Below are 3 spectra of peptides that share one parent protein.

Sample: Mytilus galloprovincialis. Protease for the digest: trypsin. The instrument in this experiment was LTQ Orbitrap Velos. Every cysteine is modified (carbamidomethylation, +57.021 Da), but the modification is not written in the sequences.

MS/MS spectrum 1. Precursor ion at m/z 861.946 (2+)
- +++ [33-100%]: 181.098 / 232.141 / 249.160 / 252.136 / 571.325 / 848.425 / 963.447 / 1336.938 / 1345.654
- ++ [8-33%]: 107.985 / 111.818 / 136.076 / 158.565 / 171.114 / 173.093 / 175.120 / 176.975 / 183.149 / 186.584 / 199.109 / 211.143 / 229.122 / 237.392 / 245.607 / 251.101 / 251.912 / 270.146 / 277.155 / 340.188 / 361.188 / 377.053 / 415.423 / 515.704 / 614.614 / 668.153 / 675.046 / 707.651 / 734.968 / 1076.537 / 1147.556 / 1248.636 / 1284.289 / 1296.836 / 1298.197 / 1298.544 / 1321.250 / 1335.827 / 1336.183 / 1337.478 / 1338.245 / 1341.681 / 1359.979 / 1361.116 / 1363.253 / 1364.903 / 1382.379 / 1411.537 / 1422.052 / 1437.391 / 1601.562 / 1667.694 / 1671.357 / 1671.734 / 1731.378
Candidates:
  LYTPTAIDYNPIEGR | 99%
Fragment assignments: [(136.076, "imm. Y"), (175.120, "y_1"), (232.141, "y_2"), (249.160, "a_2"), (252.136, "int PTA-H2O"), (270.146, "int PTA"), (277.155, "b_2"), (340.188, "int PIE"), (361.188, "y_3"), (571.325, "y_5"), (848.425, "y_7"), (963.447, "y_8"), (1076.537, "y_9"), (1147.556, "y_10"), (1248.636, "y_11"), (1345.654, "y_12")]

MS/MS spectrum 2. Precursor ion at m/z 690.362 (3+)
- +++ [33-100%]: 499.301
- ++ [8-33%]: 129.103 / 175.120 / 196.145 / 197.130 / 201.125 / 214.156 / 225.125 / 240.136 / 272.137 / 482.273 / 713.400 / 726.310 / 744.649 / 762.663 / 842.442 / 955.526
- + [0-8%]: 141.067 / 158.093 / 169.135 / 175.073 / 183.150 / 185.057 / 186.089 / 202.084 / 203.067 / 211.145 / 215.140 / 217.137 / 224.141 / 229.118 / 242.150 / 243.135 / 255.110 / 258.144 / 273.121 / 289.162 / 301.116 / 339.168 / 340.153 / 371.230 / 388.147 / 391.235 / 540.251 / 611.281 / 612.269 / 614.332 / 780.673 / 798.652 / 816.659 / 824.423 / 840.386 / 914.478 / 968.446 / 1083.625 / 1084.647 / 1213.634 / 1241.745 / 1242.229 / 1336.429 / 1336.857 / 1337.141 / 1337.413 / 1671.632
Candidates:
  QLDSNADLEKIEVDPLNR | 99%
Fragment assignments: [(158.093, "y_1-NH3"), (175.073, "int DS-CO"), (175.120, "y_1"), (183.150, "int PL-CO"), (185.057, "int DS-H2O"), (186.089, "int NA"), (201.125, "int LD-CO"), (202.084, "int SN"), (203.067, "int DS"), (211.145, "int PL"), (214.156, "a_2"), (215.140, "int LE-CO"), (224.141, "b_2-H2O"), (225.125, "b_2-NH3"), (229.118, "int LD"), (240.136, "int EK-H2O"), (242.150, "b_2"), (243.135, "int LE"), (255.110, "int SNA-H2O"), (258.144, "int EK"), (272.137, "y_2-NH3"), (273.121, "int SNA"), (289.162, "y_2"), (301.116, "int NAD"), (339.168, "b_3-H2O"), (340.153, "b_3-NH3"), (371.230, "int LEK"), (388.147, "int DSNA"), (482.273, "y_4-NH3"), (499.301, "y_4"), (540.251, "b_5-H2O"), (611.281, "b_6-H2O"), (612.269, "b_6-NH3"), (614.332, "y_5"), (713.400, "y_6"), (726.310, "b_7-H2O"), (824.423, "y_7-H2O"), (840.386, "b_8-NH3"), (842.442, "y_7"), (955.526, "y_8"), (968.446, "b_9-H2O"), (1083.625, "y_9")]

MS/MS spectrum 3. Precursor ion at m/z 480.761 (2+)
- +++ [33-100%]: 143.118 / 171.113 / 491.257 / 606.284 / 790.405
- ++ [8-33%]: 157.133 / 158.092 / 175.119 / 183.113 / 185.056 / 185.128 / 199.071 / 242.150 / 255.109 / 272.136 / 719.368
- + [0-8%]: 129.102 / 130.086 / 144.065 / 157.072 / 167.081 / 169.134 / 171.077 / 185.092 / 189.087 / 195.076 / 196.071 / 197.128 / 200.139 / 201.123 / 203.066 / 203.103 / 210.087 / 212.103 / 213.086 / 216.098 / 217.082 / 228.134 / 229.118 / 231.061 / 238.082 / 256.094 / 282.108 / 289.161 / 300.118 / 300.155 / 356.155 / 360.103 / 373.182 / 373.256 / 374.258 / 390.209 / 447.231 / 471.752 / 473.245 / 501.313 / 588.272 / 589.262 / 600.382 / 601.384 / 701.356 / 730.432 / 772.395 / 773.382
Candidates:
  GIALDTTNR | 99%
Fragment assignments: [(143.118, "a_2"), (157.133, "int IA-CO"), (158.092, "y_1-NH3"), (171.113, "b_2"), (175.119, "y_1"), (185.092, "int TT-H2O"), (185.128, "int IA"), (189.087, "int DT-CO"), (199.071, "int DT-H2O"), (201.123, "int LD-CO"), (203.103, "int TT"), (216.098, "int TN"), (217.082, "int DT"), (229.118, "int LD"), (242.150, "b_3"), (272.136, "y_2-NH3"), (289.161, "y_2"), (300.155, "int ALD"), (373.182, "y_3-NH3"), (390.209, "y_3"), (471.752, "precursor-H2O++"), (473.245, "y_4-H2O"), (491.257, "y_4"), (588.272, "y_5-H2O"), (589.262, "y_5-NH3"), (606.284, "y_5"), (701.356, "y_6-H2O"), (719.368, "y_6"), (772.395, "y_7-H2O"), (773.382, "y_7-NH3"), (790.405, "y_7")]

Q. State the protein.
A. Low-density lipoprotein receptor-related protein 4 (MGAL_10B056357, A0A8B6F3V9).